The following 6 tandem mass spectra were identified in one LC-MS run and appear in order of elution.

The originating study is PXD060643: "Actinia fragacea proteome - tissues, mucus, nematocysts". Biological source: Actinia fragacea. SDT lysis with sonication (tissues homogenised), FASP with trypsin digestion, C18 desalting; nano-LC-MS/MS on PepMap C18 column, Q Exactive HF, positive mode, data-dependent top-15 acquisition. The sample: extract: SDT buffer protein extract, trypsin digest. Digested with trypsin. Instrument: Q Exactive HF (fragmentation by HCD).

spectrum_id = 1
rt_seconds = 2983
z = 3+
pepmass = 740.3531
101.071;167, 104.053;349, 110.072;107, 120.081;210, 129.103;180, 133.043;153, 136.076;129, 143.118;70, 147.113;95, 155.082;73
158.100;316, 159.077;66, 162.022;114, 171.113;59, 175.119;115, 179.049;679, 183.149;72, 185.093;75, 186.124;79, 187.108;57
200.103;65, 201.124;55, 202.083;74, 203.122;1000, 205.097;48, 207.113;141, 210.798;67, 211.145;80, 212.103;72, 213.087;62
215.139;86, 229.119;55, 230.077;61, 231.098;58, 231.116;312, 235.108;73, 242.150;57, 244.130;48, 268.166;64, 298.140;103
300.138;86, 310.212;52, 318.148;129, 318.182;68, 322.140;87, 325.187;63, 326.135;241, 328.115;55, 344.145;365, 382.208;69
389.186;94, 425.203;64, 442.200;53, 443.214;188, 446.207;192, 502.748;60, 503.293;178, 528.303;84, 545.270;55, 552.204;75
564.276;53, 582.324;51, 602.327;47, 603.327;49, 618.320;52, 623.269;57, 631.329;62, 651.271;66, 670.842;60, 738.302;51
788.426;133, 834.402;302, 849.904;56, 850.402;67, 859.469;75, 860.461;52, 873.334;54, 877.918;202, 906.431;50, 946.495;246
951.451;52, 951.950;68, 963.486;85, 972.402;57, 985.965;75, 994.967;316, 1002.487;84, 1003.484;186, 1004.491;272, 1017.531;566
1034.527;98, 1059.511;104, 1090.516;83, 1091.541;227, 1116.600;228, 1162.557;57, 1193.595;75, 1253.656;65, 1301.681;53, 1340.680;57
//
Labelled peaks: {"203.12": "a2", "1017.53": "y10", "104.05": "immonium M", "994.97": "y19 2+", "231.12": "b2", "834.40": "y16 2+", "946.50": "y9", "1116.60": "y11", "120.08": "immonium F", "877.92": "y17 2+", "503.29": "y4", "101.07": "immonium Q", "788.43": "y7", "318.15": "b3", "175.12": "y1", "110.07": "immonium H", "322.14": "int(SFS)", "300.14": "b3-H2O", "859.47": "y8", "552.20": "int(PDDSH)", "985.97": "y19-H2O 2+", "951.95": "y18 2+ isotope", "651.27": "int(PDDSHV)", "1253.66": "y12", "670.84": "y13 2+", "242.15": "int(AGL)", "1340.68": "y13", "328.12": "int(PDD)", "951.45": "y18 2+", "618.32": "y5"}
Possible sequences: {"MVSFSPDDSHVASAGLDQSIR": "99%"}
Theoretical neutral mass: 2218.0324 Da
Error: +2.3 ppm
Cleavages seen: 14 of 20

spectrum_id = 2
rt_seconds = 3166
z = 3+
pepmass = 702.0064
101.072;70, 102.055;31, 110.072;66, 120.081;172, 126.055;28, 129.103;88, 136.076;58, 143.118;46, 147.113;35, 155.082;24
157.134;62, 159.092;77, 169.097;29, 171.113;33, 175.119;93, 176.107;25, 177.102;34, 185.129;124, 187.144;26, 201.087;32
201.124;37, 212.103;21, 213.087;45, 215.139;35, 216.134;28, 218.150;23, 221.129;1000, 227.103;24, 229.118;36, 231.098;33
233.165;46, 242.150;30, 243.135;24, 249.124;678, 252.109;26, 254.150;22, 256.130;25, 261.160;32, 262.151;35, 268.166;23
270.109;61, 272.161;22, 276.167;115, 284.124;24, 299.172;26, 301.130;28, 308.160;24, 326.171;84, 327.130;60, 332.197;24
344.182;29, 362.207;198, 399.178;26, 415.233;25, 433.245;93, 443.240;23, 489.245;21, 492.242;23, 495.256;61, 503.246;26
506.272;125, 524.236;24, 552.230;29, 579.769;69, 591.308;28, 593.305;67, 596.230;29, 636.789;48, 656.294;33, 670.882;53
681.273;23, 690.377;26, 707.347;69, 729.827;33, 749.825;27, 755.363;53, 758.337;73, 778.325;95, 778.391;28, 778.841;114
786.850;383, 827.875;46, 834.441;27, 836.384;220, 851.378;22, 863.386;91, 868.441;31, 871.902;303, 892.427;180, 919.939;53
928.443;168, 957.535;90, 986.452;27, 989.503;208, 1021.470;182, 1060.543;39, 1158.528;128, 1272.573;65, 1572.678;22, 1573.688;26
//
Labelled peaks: {"221.13": "a2", "249.12": "b2", "786.85": "y14 2+", "871.90": "y16 2+", "836.38": "y15 2+", "362.21": "b3", "1021.47": "y9", "892.43": "y8", "120.08": "immonium F", "928.44": "y17 2+", "1158.53": "y10", "506.27": "y4", "185.13": "int(IA)", "433.25": "b4", "175.12": "y1", "863.39": "y16-NH3 2+", "159.09": "immonium W", "758.34": "y13 2+", "579.77": "y10 2+", "707.35": "y6", "593.31": "y5", "110.07": "immonium H", "1272.57": "y11", "157.13": "int(IA-CO)", "919.94": "y17-NH3 2+", "636.79": "y11 2+", "233.17": "int(FI-CO)", "827.88": "y15-NH3 2+", "143.12": "int(AV-CO)", "262.15": "y2", "171.11": "int(AV)", "729.83": "y12 2+", "261.16": "int(FI)", "102.06": "immonium E", "778.39": "y7", "301.13": "int(WN)", "749.83": "y13-NH3 2+", "252.11": "int(NH)", "415.23": "b4-H2O", "332.20": "int(FIA)", "489.25": "y4-NH3"}
Possible sequences: {"TFIAVGGWNHENANSPFSR": "99%"}
Theoretical neutral mass: 2102.9922 Da
Error: +2.4 ppm
Cleavages seen: 16 of 18

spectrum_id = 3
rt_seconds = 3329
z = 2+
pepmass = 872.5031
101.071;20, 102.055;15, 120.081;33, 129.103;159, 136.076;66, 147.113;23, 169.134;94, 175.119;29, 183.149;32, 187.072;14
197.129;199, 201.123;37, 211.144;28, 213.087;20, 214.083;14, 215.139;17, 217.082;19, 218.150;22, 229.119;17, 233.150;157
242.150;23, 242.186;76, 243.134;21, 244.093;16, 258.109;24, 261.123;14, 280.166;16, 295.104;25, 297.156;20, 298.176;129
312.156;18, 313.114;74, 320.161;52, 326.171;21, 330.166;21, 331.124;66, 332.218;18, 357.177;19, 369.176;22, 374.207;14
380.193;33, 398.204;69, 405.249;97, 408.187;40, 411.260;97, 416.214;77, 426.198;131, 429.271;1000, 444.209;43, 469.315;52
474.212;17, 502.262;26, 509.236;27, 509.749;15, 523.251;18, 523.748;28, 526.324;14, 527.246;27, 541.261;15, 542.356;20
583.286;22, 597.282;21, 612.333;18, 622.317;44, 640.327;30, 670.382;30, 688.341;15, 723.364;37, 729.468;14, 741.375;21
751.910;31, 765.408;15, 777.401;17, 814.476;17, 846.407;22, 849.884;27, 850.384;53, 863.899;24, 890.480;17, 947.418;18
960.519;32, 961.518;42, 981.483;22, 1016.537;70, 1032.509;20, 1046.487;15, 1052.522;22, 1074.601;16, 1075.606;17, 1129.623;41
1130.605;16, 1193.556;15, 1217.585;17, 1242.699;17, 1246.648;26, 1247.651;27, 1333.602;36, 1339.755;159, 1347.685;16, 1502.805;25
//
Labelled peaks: {"129.10": "y1-H2O", "1339.76": "y12", "405.25": "b3", "242.19": "b2", "1016.54": "y9", "136.08": "immonium Y", "1129.62": "y10", "201.12": "y2-NH3", "751.91": "y13 2+", "670.38": "y12 2+", "1502.81": "y13", "147.11": "y1", "218.15": "y2", "101.07": "immonium Q", "1242.70": "y11", "814.48": "y7"}
Possible sequences: {"LKYPLLSDLNQQIAK": "99%"}
Theoretical neutral mass: 1742.9931 Da
Error: -0.8 ppm
Cleavages seen: 8 of 14

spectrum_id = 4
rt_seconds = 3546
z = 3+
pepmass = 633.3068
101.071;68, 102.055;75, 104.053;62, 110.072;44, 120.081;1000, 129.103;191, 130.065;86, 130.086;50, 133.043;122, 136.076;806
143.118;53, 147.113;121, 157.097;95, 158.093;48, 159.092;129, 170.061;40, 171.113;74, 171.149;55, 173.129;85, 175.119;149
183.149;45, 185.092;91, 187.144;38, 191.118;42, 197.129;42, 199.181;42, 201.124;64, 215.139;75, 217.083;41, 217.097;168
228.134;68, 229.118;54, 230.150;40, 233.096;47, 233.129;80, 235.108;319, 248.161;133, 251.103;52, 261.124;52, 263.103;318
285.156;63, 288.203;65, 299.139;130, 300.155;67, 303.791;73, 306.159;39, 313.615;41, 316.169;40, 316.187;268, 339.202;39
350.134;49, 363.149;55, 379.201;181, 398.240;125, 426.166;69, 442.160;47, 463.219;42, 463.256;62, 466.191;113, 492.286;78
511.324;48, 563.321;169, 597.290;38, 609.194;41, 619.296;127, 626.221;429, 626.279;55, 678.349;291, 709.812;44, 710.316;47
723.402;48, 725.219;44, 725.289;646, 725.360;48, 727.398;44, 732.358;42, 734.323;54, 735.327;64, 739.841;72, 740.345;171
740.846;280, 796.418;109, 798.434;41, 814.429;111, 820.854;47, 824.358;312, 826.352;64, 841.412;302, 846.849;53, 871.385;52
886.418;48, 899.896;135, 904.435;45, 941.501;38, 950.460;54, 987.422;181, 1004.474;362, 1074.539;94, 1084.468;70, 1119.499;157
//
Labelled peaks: {"136.08": "immonium Y", "725.29": "y5", "626.22": "y4", "824.36": "y6", "987.42": "y7", "175.12": "y1", "619.30": "int(PYVVC[Carbamidomethyl])", "398.24": "b4", "133.04": "immonium C(cam)", "466.19": "y3", "814.43": "b8", "796.42": "b8-H2O", "1074.54": "b10", "171.11": "b2", "1084.47": "y8", "101.07": "immonium Q", "285.16": "int(GVQ)", "104.05": "immonium M", "363.15": "y5 2+", "143.12": "a2", "511.32": "b5", "158.09": "y1-NH3", "727.40": "b7", "609.19": "y4-NH3", "313.62": "y4 2+", "306.16": "y2"}
Possible sequences: {"IGVQITDSPYVVC[Carbamidomethyl]C[Carbamidomethyl]MR": "99%"}
Theoretical neutral mass: 1896.8896 Da
Error: +4.7 ppm
Cleavages seen: 12 of 15

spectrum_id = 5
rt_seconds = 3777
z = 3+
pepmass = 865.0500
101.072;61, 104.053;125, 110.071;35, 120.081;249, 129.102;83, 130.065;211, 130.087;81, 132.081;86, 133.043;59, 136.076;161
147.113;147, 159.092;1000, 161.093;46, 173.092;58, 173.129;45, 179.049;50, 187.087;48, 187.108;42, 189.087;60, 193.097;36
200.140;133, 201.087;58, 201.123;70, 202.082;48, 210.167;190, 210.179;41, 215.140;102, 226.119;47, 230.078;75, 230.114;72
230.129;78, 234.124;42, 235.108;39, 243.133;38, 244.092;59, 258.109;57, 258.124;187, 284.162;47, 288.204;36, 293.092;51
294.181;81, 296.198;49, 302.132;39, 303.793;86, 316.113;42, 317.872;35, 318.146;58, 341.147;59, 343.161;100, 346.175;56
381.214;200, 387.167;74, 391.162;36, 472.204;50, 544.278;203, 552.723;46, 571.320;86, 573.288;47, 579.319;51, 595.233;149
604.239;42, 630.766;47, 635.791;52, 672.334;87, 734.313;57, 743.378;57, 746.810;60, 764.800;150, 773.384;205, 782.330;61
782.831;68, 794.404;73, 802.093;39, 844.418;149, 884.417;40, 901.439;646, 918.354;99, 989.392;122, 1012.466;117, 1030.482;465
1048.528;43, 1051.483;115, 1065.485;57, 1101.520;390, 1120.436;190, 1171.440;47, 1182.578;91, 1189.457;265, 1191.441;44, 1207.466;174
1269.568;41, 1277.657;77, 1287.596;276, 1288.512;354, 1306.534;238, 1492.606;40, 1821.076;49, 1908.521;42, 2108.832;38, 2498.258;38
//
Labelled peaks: {"159.09": "immonium W", "901.44": "y8", "1030.48": "y9", "1101.52": "y10", "1288.51": "b12-H2O", "1287.60": "y11", "1189.46": "b11-H2O", "120.08": "immonium F", "1306.53": "b12", "773.38": "y6", "544.28": "y4", "381.21": "y3", "1120.44": "b10", "258.12": "int(WA)", "1207.47": "b11", "136.08": "immonium Y", "595.23": "b11-H2O 2+", "844.42": "y7", "147.11": "y1", "104.05": "immonium M", "989.39": "b9", "1012.47": "y9-H2O", "918.35": "b8", "672.33": "y5", "129.10": "y1-H2O", "294.18": "y2", "130.09": "y1-NH3", "230.13": "int(WA-CO)", "387.17": "int(WAE)", "230.11": "int(TQ)", "782.83": "b14 2+ isotope", "782.33": "b14 2+", "101.07": "immonium Q", "189.09": "b2", "746.81": "b13 2+", "244.09": "int(EN)", "201.09": "int(AE)", "173.09": "int(AT)", "318.15": "b3-H2O", "258.11": "int(AEG)", "635.79": "y11-NH3 2+", "202.08": "int(NS)", "161.09": "a2", "604.24": "b11 2+", "187.11": "int(SV)", "1492.61": "b13", "884.42": "y8-NH3", "235.11": "int(SF)", "391.16": "int(FEN)", "110.07": "immonium H"}
Possible sequences: {"TSFENSHDAMSVWAEGATQYSFK": "99%"}
Theoretical neutral mass: 2592.1227 Da
Error: +2.1 ppm
Cleavages seen: 16 of 22

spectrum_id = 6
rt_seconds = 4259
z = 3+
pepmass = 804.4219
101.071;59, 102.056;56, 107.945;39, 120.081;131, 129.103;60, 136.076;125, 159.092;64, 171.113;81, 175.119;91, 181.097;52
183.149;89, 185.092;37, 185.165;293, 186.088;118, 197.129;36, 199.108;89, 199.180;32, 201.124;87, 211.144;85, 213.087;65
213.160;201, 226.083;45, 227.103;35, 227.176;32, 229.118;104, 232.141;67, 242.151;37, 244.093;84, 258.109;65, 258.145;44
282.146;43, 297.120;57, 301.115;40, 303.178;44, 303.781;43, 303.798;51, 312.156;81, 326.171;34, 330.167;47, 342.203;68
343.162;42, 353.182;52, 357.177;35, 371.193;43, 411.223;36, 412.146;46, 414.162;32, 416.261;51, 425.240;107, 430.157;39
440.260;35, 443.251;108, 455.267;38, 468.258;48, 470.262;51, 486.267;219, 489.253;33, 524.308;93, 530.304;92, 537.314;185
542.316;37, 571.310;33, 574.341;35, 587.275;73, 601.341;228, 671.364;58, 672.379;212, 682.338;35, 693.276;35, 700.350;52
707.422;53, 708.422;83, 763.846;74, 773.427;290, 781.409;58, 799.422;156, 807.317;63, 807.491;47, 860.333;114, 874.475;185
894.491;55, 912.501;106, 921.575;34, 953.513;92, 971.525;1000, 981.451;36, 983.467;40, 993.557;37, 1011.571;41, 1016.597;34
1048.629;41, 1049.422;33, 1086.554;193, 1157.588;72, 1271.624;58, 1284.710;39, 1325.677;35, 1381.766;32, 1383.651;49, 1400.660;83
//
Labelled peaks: {"971.53": "y9", "185.17": "a2", "773.43": "y7", "601.34": "y5", "486.27": "y9 2+", "672.38": "y6", "213.16": "b2", "1086.55": "y10", "874.48": "y8", "799.42": "b7", "186.09": "int(NA)", "443.25": "b4", "425.24": "b4-H2O", "912.50": "b8", "229.12": "int(VE)", "524.31": "b5-H2O", "530.30": "y4", "953.51": "y9-H2O", "175.12": "y1", "199.11": "int(PT)", "201.12": "int(TV)", "244.09": "int(EN)", "1400.66": "y13", "312.16": "int(VET-H2O)", "171.11": "int(PT-CO)", "1157.59": "y11", "342.20": "b3", "213.09": "int(DP)", "258.11": "int(EQ)", "101.07": "immonium Q", "671.36": "b6", "1271.62": "y12", "781.41": "b7-H2O", "102.06": "immonium E", "894.49": "b8-H2O", "353.18": "int(EQL-H2O)", "181.10": "int(PT-H2O)", "470.26": "int(VEQL)", "416.26": "y3", "1383.65": "y13-NH3", "330.17": "int(VET)", "226.08": "int(EN-H2O)", "303.18": "y2", "371.19": "int(EQL)", "343.16": "int(VEN)", "1011.57": "b9", "301.12": "int(NAD)", "430.16": "int(ENAD)", "542.32": "b5", "242.15": "int(QL)", "185.09": "int(DP-CO)", "993.56": "b9-H2O", "357.18": "int(VEQ)"}
Possible sequences: {"IVETVEQLVENADPTTAANLQR": "99%"}
Theoretical neutral mass: 2410.2340 Da
Error: +4.1 ppm
Cleavages seen: 20 of 21